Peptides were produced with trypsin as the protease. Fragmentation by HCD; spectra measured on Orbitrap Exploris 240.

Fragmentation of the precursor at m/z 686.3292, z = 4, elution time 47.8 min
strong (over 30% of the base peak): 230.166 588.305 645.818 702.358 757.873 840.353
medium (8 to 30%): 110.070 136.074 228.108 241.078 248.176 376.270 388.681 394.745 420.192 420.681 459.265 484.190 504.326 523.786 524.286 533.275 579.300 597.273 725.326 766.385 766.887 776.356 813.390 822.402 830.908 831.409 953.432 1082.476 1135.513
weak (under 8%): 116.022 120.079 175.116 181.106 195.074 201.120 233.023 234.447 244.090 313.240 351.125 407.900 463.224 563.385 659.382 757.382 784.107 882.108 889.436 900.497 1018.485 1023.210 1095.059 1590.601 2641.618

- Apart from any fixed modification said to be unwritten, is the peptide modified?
  Yes, modified as follows: oxidation on M1 and a TMT 6/10/11-plex tag on K21.

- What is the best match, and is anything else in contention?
  M[+15.9949]QAHIQDLEEQLDEEEGARQK[+229.1629] (confident)

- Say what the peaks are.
  110.070 is immonium H, 230.166 is intact tag, 244.090 is internal QD, 376.270 is y1, 394.745 is y5^2+, 420.192 is b4-CH4SO, 420.681 is b7^2+, 459.265 is y6^2+, 484.190 is b4, 504.326 is y2, 523.786 is y7^2+, 524.286 is y7^2+ isotope, 533.275 is b5-CH4SO, 579.300 is y8-H2O^2+, 588.305 is y8^2+, 597.273 is b5, 645.818 is y9^2+, 702.358 is y10^2+, 725.326 is b6, 757.382 is y11-H2O^2+, 757.873 is y11-NH3^2+, 766.385 is y11^2+, 766.887 is y11^2+ isotope, 776.356 is b7-CH4SO, 822.402 is y12-NH3^2+, 830.908 is y12^2+, 831.409 is y12^2+ isotope, 840.353 is b7, 889.436 is b8-CH4SO, 900.497 is y6-NH3, 953.432 is b8, 1018.485 is b9-CH4SO, 1082.476 is b9

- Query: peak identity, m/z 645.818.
  The ion y9^2+ accounts for m/z 645.818: the last 9 residues (DEEEGARQK), charge 2+.

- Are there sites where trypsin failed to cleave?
  1, on the C-terminal side of R19.

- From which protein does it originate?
  Myosin-10 (Myh10, Q61879), residues 948 to 968.

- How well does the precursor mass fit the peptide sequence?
  theoretical_mz=686.3355; error=-9.2 ppm.